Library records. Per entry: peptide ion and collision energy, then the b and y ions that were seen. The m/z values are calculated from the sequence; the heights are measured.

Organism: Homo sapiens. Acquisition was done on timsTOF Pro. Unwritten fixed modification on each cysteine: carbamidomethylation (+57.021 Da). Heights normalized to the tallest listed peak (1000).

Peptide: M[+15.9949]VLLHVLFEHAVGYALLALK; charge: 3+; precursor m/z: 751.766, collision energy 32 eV
(444.318 430) = y4;
(578.348 713) = y11^2;
(618.334 1000) = b10^2;
(628.439 305) = y6;
(653.852 345) = b11^2;
(703.387 413) = b12^2;
(848.524 292) = y8;
(891.009 484) = y16^2;
(1004.093 354) = y18^2;
(1018.630 502) = y10;
(1098.602 40) = b9

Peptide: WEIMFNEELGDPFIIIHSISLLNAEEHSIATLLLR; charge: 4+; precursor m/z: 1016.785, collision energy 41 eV
(316.129 433) = b2;
(429.213 553) = b3;
(560.254 326) = b4;
(686.456 518) = y6;
(707.322 738) = b5;
(799.540 610) = y7;
(821.365 652) = b6;
(890.502 1000) = y16^2;
(990.560 170) = y18^2;
(1059.089 312) = y19^2;
(1466.796 447) = y13

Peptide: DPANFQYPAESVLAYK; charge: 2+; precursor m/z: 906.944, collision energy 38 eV
(213.087 931) = b2;
(284.124 705) = b3;
(310.176 887) = y2;
(381.213 836) = y3;
(398.167 585) = b4;
(494.297 528) = y4;
(545.235 1000) = b5;
(673.294 874) = b6;
(680.398 509) = y6;
(836.357 717) = b7;
(977.530 377) = y9;
(1004.447 478) = b9;
(1140.594 308) = y10;
(1268.652 566) = y11;
(1415.721 126) = y12